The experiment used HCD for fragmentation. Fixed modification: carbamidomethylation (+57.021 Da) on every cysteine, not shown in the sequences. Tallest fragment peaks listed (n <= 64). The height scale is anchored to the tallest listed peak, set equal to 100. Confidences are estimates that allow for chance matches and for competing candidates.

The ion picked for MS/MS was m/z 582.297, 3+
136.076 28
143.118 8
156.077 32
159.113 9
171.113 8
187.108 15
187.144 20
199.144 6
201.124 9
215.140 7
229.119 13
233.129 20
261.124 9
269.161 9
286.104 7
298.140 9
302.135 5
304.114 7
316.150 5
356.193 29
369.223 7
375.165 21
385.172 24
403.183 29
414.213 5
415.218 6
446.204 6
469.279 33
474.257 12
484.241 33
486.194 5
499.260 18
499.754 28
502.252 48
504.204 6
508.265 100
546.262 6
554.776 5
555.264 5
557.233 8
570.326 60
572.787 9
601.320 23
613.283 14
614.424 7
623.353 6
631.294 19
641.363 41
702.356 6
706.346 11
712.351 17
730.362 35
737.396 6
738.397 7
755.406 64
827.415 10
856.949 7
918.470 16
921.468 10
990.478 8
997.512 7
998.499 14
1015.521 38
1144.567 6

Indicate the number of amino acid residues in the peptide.
Residues: 16.

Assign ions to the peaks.
imm Y (136.076); y1 (156.077); a2 (159.113); b2 (187.108); internal-TL-CO (187.144); internal-VV (199.144); internal-TV (201.124); internal-TL (215.140); internal-VE (229.119); internal-PY-CO (233.129); internal-PY (261.124); y2 (269.161); internal-SDT-H2O (286.104); internal-DTV-H2O (298.140); b3 (302.135); internal-SDT (304.114); internal-DTV (316.150); y3 (356.193); internal-PYN (375.165); b4-H2O (385.172); b4 (403.183); internal-DTVV (415.218); internal-PYNA (446.204); y4 (469.279); a5 (474.257); b5-H2O (484.241); y9-H2O^2 (499.260); y9-NH3^2 (499.754); b5 (502.252); y9^2 (508.265); y5 (570.326); y10^2 (572.787); b6 (601.320); y6-H2O (623.353); y6 (641.363); b7-H2O (712.351); b7 (730.362); y7-H2O (737.396); y7 (755.406); b8 (827.415); y8 (918.470); b9 (990.478); y9-H2O (997.512); y9-NH3 (998.499); y9 (1015.521); y10 (1144.567)

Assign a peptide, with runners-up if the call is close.
  VSDTVVEPYNATLSIH	very high